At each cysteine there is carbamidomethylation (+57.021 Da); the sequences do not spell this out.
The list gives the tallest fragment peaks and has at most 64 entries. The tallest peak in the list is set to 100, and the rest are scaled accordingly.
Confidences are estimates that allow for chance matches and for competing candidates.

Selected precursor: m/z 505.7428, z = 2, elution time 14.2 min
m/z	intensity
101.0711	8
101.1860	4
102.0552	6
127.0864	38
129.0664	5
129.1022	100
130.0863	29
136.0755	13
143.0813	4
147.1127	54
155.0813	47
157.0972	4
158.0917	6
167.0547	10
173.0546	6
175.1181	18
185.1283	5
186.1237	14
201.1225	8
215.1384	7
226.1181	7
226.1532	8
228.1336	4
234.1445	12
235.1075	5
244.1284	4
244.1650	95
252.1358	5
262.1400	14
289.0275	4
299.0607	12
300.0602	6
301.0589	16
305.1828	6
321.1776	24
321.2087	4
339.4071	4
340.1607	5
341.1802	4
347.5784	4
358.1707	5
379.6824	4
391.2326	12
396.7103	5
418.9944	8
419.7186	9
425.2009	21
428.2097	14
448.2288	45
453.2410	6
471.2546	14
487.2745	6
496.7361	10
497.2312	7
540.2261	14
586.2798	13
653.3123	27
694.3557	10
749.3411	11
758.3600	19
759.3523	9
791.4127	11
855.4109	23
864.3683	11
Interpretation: DGGKIDYDK [99%]
Elemental formula: C43H67N11O17
Mass error: -0.6 ppm
Explained intensity: 44%
Cleavages seen: 7 of 8
Species: Marchantia polymorpha
Observed mass: 1009.471 Da
Order not shown by the fragments: G3-K4
Identified fragments:
101.0711	8	none
101.1860	4	none
102.0552	6	none
127.0864	38	none
129.0664	5	none
129.1022	100	y1-H2O
130.0863	29	y1-NH3
136.0755	13	immonium Y
143.0813	4	none
147.1127	54	y1
155.0813	47	none
157.0972	4	none
158.0917	6	none
167.0547	10	none
173.0546	6	b2
175.1181	18	none
185.1283	5	none
186.1237	14	none
201.1225	8	none
215.1384	7	none
226.1181	7	none
226.1532	8	none
228.1336	4	none
234.1445	12	none
235.1075	5	none
244.1284	4	y2-H2O
244.1650	95	none
252.1358	5	none
262.1400	14	y2
289.0275	4	none
299.0607	12	none
300.0602	6	none
301.0589	16	none
305.1828	6	none
321.1776	24	none
321.2087	4	none
339.4071	4	none
340.1607	5	b4-H2O
341.1802	4	none
347.5784	4	none
358.1707	5	b4
379.6824	4	none
391.2326	12	none
396.7103	5	none
418.9944	8	none
419.7186	9	y7(2+)
425.2009	21	y3
428.2097	14	none
448.2288	45	y8(2+)
453.2410	6	b5-H2O
471.2546	14	b5
487.2745	6	none
496.7361	10	precursor-H2O(2+)
497.2312	7	precursor-NH3(2+)
540.2261	14	y4
586.2798	13	b6
653.3123	27	y5
694.3557	10	none
749.3411	11	b7
758.3600	19	none
759.3523	9	none
791.4127	11	none
855.4109	23	none
864.3683	11	b8

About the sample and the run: Sample species: Marchantia polymorpha. Sample conditions: run type: fraction series; material: thallus with rhizoids; pooled conditions: Tak-1, Tak-2, Mpfer-1, Mpmri-1; extract: strong cation exchange fractionation; fraction: SCX fraction 5. Enzymatic digestion was performed using trypsin. Mass spectrometer Q Exactive Plus, fragmentation HCD.